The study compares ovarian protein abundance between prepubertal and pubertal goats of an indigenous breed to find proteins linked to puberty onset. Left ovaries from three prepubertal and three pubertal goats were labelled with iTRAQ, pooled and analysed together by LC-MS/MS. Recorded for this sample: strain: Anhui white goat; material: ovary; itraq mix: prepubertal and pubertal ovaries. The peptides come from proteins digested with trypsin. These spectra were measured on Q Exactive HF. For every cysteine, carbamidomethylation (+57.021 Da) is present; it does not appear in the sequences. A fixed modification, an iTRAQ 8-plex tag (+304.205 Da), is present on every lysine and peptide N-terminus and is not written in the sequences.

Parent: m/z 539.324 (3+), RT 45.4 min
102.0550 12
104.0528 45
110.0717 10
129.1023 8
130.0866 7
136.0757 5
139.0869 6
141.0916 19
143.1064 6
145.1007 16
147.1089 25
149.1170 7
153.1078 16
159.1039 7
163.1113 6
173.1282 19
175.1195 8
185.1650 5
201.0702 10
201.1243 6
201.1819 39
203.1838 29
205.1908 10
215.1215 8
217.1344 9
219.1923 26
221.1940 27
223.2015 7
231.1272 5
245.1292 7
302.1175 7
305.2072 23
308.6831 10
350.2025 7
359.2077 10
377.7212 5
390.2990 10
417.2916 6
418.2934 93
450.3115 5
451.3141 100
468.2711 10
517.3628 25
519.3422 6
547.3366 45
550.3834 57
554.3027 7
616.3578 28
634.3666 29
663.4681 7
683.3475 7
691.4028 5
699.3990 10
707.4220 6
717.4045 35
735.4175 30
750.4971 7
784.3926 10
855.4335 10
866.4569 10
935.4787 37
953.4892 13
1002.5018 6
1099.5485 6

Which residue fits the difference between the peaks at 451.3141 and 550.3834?
Gap 99.0693: valine (V), residue mass 99.0684.

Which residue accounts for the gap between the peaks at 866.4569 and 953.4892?
Peak-to-peak difference 87.0323; matches serine (S), residue mass 87.0320.

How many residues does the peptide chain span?
Number of residues: 9.

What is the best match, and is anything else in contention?
LESTMSLVK
Probability correct: 99%
Next best: none found

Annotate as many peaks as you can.
102.0550 [Imm-E], 104.0528 [Imm-M], 173.1282 [SL-CO internal], 201.1243 [SL internal], 390.2990 [a1+], 418.2934 [b1+], 451.3141 [y1+], 519.3422 [a2+], 547.3366 [b2+], 550.3834 [y2+], 616.3578 [b3-H2O+], 634.3666 [b3+], 663.4681 [y3+], 707.4220 [a4+], 717.4045 [b4-H2O+], 735.4175 [b4+], 750.4971 [y4+], 866.4569 [b5+], 935.4787 [b6-H2O+], 953.4892 [b6+]
Further peaks fit a co-eluting peptide: LVPFATELHER [z=3] - 175.1195 [y1+], 517.3628 [b2+], 554.3027 [y4+], 683.3475 [y5+], 784.3926 [y6+], 1002.5018 [y8+], 1099.5485 [y9+]